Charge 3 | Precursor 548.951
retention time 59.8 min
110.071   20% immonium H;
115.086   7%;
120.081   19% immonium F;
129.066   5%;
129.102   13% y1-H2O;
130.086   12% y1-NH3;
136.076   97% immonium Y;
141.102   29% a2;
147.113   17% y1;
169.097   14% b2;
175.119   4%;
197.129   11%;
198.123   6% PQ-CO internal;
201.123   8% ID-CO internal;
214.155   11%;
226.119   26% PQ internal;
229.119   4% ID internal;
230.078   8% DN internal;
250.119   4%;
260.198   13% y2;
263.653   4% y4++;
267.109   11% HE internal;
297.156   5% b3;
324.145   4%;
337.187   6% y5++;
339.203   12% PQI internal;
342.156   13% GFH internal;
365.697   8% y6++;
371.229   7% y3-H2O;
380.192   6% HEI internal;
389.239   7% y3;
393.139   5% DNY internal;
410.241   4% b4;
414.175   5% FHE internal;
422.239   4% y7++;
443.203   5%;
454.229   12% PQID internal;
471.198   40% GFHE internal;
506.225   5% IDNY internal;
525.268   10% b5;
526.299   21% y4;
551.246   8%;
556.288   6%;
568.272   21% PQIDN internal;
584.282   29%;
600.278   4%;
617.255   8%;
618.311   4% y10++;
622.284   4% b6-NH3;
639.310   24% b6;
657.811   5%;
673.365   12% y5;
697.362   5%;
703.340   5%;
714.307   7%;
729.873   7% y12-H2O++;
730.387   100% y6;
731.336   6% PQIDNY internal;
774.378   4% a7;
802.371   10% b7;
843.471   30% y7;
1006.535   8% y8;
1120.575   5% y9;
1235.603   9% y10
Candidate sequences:
1. APQIDNYLGFHEIK (confidence 0.99)
PTMs: none; Elemental formula: C76H113N19O22; Matched intensity: 85%; Bond coverage: 12 of 13; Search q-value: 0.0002; Measured neutral mass: 1643.831 Da; Order not shown by the fragments: A1-P2

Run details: Peptides were generated by digestion with trypsin. Instrument: Orbitrap Exploris 480 (fragmentation by HCD).